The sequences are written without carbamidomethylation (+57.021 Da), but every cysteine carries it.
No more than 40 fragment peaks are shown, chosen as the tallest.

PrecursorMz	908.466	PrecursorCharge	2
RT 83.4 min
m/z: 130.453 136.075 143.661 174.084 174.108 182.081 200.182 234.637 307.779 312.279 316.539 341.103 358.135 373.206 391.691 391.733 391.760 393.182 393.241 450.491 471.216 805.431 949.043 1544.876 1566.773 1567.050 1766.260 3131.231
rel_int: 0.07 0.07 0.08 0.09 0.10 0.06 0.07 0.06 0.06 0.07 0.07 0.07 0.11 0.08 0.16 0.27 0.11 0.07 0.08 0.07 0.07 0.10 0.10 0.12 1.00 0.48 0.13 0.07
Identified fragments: y3 +PEK (373.206), b3 +DNQ (358.135), b4 +I (471.216), b3-NH3 (341.103)
Leading candidate: DNQILIGWQFIDPEK, possible
Precursor neutral mass: 1814.917 Da

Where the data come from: Material from Schistosoma mansoni was analysed. Digestion: trypsin. Data were collected on Q Exactive HF.